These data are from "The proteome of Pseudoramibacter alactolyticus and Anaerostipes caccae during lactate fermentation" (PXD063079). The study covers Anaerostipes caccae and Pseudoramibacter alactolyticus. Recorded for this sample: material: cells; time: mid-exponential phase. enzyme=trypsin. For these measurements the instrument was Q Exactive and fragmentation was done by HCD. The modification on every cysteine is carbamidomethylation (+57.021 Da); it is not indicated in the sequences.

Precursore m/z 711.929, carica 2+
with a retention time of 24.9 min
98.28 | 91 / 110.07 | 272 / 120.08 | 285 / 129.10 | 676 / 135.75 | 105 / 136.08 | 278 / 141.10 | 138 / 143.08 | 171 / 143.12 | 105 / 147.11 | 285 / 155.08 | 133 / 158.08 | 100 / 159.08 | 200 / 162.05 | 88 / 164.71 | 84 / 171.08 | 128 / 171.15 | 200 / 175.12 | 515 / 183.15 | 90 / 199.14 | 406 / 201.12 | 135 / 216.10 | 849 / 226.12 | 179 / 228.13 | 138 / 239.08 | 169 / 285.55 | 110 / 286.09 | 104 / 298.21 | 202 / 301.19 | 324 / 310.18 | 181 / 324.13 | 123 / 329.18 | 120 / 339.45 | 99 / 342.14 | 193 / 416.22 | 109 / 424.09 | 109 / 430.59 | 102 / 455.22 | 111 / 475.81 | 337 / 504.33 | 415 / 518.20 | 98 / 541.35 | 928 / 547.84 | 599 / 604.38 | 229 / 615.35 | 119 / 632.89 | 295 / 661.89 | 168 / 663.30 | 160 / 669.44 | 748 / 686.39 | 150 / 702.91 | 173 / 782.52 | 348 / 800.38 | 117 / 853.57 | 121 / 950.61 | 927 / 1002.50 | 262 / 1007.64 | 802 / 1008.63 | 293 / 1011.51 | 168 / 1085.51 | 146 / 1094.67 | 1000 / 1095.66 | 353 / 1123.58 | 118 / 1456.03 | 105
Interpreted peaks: int(GP) = 155.08, b2 = 159.08, y1 = 175.12, int(LS) = 201.12, b3 = 216.10, int(GPA) = 226.12, int(GGL) = 228.13, a4 = 301.19, b4 = 329.18, b5 = 416.22, b6-H2O = 455.22, y9(2+) = 475.81, y10(2+) = 504.33, y5 = 541.35, y11(2+) = 547.84, y12(2+) = 604.38, y13(2+) = 632.89, y6 = 669.44, p-H2O(2+) = 702.91, y7 = 782.52, y8 = 853.57, y9 = 950.61, y10 = 1007.64, y11 = 1094.67
Candidate: TGGLSGPAIKPVAVR (firm)
PTMs: none; Elemental formula: C63H111N19O18; Theoretical neutral mass: 1421.8354 Da; Intensity explained: 58%; Backbone bonds with an ion: 10 of 14; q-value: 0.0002; Species: Anaerostipes caccae; Stretches of unproven order: T1-G2, P11-V14